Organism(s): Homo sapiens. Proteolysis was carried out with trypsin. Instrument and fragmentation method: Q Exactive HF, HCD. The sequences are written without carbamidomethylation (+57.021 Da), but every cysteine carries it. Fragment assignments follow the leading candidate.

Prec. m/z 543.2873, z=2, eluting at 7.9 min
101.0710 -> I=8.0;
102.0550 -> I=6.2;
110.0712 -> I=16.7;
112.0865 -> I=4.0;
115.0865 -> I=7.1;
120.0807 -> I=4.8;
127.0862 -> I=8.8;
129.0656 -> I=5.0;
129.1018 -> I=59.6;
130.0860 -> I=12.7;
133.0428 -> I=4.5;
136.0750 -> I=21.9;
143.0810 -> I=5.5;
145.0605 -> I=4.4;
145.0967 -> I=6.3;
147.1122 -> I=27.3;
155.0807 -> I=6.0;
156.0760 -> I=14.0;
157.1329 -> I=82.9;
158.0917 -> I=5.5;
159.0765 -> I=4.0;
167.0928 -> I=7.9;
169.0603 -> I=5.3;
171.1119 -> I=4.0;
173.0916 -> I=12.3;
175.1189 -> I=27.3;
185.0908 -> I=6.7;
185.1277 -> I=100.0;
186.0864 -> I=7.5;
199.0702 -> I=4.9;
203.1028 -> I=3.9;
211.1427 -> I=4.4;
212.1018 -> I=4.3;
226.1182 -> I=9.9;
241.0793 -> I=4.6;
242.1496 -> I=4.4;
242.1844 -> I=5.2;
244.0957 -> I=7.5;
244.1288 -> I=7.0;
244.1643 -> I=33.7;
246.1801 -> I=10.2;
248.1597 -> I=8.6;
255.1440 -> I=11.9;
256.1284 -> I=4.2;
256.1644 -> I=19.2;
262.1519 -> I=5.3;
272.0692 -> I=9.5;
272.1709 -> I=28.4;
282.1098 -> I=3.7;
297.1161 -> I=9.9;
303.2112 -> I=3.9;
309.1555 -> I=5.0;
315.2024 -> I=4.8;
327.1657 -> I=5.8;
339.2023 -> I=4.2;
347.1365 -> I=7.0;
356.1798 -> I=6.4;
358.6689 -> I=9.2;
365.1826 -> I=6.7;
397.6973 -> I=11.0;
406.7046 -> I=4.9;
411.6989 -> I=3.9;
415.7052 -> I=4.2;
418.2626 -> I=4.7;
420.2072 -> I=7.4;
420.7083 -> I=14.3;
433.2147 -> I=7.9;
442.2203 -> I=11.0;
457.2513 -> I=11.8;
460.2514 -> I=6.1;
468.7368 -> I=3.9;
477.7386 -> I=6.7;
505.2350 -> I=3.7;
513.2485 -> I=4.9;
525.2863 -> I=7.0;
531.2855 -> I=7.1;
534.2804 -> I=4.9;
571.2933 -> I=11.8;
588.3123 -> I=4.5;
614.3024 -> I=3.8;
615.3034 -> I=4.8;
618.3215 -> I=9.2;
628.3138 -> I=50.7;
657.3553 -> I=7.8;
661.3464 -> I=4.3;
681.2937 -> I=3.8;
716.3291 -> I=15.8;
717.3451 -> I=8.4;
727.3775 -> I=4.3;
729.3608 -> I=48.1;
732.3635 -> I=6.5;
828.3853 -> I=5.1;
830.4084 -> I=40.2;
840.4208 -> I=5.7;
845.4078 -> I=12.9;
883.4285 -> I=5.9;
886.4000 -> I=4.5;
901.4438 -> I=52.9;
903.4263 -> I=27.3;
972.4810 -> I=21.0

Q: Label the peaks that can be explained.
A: 101.0710 [immonium Q], 112.0865 [immonium R-17], 115.0865 [int. AA-28], 143.0810 [int. AA], 145.0967 [int. AT-28], 155.0807 [int. AT-18], 157.1329 [a2], 158.0917 [y1-17], 159.0765 [int. TG], 173.0916 [int. AT], 175.1189 [y1], 185.0908 [int. TT-18], 185.1277 [b2], 186.0864 [int. GQ], 203.1028 [int. TT], 226.1182 [int. QP], 244.1288 [int. AAT], 255.1440 [y2-17], 256.1644 [b3], 272.1709 [y2], 339.2023 [b4-18], 356.1798 [y7-18^2], 365.1826 [y7^2], 406.7046 [y8-18^2], 415.7052 [y8^2], 442.2203 [y9-18^2], 457.2513 [y4], 477.7386 [y10-18^2], 534.2804 [p-18^2], 571.2933 [y5], 628.3138 [y6], 729.3608 [y7], 830.4084 [y8], 883.4285 [y9-18], 901.4438 [y9], 972.4810 [y10]

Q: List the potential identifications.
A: IAATTGNGQPR, 99%

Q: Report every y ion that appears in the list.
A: y1, y2, y4, y5, y6, y7, y8, y9 and y10.

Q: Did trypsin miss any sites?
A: None.

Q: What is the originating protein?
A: Isoform 1A of Mitogen-activated protein kinase kinase kinase 7 (MAP3K7, O43318-2), residues 399 to 409.